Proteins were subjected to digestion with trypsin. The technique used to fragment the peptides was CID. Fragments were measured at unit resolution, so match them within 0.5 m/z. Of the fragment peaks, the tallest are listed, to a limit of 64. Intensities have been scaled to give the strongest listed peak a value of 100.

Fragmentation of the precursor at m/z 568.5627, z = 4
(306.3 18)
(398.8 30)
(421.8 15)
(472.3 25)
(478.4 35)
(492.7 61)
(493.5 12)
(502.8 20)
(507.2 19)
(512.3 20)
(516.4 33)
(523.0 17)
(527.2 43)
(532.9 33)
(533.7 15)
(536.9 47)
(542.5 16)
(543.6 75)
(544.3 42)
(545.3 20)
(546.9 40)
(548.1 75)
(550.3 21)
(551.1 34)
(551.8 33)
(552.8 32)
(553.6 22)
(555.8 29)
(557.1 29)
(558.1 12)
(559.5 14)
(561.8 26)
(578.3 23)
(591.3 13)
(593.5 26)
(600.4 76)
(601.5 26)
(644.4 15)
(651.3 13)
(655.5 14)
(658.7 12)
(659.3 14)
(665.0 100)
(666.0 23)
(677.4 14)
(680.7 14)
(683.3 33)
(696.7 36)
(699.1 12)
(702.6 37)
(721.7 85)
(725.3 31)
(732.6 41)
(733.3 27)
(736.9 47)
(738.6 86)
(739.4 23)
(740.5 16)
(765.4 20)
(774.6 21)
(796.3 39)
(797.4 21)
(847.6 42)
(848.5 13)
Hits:
1. [Carbamidomethyl]-VHNVAFAFELMLDGGLKKPK (20%)
2. VH[Carbamidomethyl]NVAFAFELMLDGGLKKPK (15%)
3. another sequence or form (65%)
Too few site-determining ions to place the modification firmly.
Precursor neutral mass: 2270.222 Da
Peak annotations, assuming the first:
b7++	398.8
b8++	472.3
b4	507.2
y14+++	516.4
b9++	536.9
y10++	544.3
b5	578.3
b10++	593.5
y11++	600.4
y12++	665.0
b6	725.3
y13++	738.6
b7	796.3
b7 isotope	797.4
y15++	847.6